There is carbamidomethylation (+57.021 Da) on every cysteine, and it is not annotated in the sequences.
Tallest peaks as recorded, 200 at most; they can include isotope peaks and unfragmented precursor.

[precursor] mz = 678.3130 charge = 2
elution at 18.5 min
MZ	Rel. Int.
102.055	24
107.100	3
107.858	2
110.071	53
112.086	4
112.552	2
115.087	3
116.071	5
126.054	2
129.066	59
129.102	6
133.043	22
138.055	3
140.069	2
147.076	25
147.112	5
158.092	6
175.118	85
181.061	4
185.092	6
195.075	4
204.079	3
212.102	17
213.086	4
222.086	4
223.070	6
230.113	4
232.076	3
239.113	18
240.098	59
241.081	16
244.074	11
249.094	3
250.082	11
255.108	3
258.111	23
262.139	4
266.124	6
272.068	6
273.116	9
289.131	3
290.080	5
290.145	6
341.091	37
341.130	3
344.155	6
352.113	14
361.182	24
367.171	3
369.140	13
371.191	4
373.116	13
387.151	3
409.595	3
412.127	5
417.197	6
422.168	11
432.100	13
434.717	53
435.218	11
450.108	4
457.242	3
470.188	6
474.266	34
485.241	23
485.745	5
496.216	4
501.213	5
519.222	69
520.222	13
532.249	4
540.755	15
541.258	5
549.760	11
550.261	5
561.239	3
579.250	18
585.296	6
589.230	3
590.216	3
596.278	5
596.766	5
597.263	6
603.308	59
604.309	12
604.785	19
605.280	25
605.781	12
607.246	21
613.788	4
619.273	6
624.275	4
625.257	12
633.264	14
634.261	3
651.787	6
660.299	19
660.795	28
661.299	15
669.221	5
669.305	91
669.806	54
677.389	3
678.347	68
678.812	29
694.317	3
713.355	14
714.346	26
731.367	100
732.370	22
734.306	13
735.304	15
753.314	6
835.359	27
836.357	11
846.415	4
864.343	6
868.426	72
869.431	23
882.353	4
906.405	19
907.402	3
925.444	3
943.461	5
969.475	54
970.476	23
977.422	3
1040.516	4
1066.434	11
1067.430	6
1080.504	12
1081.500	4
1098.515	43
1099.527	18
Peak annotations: 102.055 (a1), 110.071 (immonium H), 112.086 (immonium R-NH3), 158.092 (y1-NH3), 175.118 (y1), 230.113 (a2), 239.113 (TH internal), 240.098 (b2-H2O), 241.081 (b2-NH3), 258.111 (b2), 266.124 (HQ internal), 273.116 (y2-NH3), 290.145 (y2), 344.155 (y3-NH3), 361.182 (y3), 367.171 (THQ internal), 369.140 (b3-H2O), 371.191 (QEL internal), 387.151 (b3), 434.717 (y7(2+)), 435.218 (y7(2+) iso1), 457.242 (y4-NH3), 470.188 (b4-H2O), 474.266 (y4), 485.241 (y8(2+)), 485.745 (y8(2+) iso1), 496.216 (QETH internal), 540.755 (y9-H2O(2+)), 541.258 (y9-H2O(2+) iso1), 549.760 (y9(2+)), 550.261 (y9(2+) iso1), 585.296 (y5-H2O), 597.263 (a5), 603.308 (y5), 604.309 (y5 iso1), 604.785 (y10-H2O(2+)), 605.280 (y10-NH3(2+)), 605.781 (y10-NH3(2+) iso1), 607.246 (b5-H2O), 613.788 (y10(2+)), 625.257 (b5), 669.305 (prec-H2O(2+)), 669.806 (prec-H2O(2+) iso1), 713.355 (y6-H2O), 714.346 (y6-NH3), 731.367 (y6), 732.370 (y6 iso1), 735.304 (b6-H2O), 753.314 (b6), 864.343 (b7-H2O), 868.426 (y7), 869.431 (y7 iso1), 882.353 (b7), 969.475 (y8), 970.476 (y8 iso1), 977.422 (b8-H2O), 1080.504 (y9-H2O), 1081.500 (y9-H2O iso1), 1098.515 (y9), 1099.527 (y9 iso1)
Best candidate: EQETHQELADR 99%
Modifications: none
Formula: C54H86N18O23
Monoisotopic mass: 1354.6113 Da
Precursor error: +0.1 ppm
Intensity explained: 63%
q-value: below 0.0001
Neutral mass: 1354.611 Da
Order not shown by the fragments: none

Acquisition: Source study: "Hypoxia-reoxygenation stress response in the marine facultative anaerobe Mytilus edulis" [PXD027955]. The sample comes from Mytilus edulis. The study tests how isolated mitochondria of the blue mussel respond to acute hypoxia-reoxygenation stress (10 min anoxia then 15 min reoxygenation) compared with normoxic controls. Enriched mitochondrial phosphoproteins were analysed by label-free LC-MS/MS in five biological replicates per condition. Sample conditions: material: digestive gland mitochondria; extract: phosphoprotein enrichment; treatment: normoxic control. Digestion enzyme: trypsin. Acquisition instrument: Q Exactive.